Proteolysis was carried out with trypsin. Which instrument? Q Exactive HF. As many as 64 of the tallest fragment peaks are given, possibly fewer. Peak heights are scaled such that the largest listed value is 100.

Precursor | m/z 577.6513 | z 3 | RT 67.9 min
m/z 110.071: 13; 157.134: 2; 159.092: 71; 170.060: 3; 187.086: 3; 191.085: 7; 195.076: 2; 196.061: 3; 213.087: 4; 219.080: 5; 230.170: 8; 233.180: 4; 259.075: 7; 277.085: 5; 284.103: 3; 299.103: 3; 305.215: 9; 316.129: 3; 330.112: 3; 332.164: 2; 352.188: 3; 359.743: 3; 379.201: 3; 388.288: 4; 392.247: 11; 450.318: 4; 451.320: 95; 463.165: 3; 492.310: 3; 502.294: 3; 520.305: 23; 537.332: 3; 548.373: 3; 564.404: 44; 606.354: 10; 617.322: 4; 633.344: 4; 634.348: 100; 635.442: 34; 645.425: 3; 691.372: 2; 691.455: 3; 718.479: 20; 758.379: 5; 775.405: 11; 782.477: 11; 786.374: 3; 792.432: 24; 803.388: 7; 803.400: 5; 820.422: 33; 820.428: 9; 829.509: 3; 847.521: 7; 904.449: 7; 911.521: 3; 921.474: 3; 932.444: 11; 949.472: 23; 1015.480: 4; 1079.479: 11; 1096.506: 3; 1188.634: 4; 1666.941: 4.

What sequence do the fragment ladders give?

In neutral form, the 3+ precursor at m/z 577.6513 has a mass of 1729.932 Da.

y ions, from the C-terminus, starting at water plus a proton (19.018):
y1 451.320: +432.302 = K(+304.21)
y2 564.404: +113.084 = L/I
y3 635.442: +71.038 = A
y4 782.477: +147.035 = M(+15.99)
y5 911.521: +129.044 = E
From the last y ion to the whole peptide (MH+): 819.42 = an open gap

b ions read from the N-terminal end; the starting point is a proton (1.007):
b1 392.247: +391.240 = S with the terminal +304.21
b2 520.305: +128.058 = Q
b3 634.348: +114.043 = N
b4 820.428: +186.080 = W
b5 949.472: +129.044 = E
b6 1096.506: +147.034 = M(+15.99)
Whole peptide (MH+, less water) minus the last b ion: 616.42 = an open gap

The peptide matched here is [TMTpro]-SQNWEM[Oxidation]AIK[TMTpro]; its mass is calculated as 1729.932 Da. These steps cannot tell L from I.

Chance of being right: 0.99
Identified fragments:
159.09: Imm-W
191.09: internal M[Oxidation]A-CO
219.08: internal M[Oxidation]A
259.08: internal EM[Oxidation]-H2O
277.09: internal EM[Oxidation]
305.22: tag ion
316.13: internal WE
332.16: internal M[Oxidation]AI
392.25: b1
451.32: y1
463.17: internal WEM[Oxidation]
492.31: a2
502.29: b2-H2O
520.31: b2
564.40: y2
606.35: a3
617.32: b3-NH3
634.35: b3
635.44: y3
718.48: y4-CH4SO
782.48: y4
792.43: a4
803.40: b4-NH3
820.43: b4
847.52: y5-CH4SO
911.52: y5
921.47: a5
932.44: b5-NH3
949.47: b5
1079.48: b6-NH3
1096.51: b6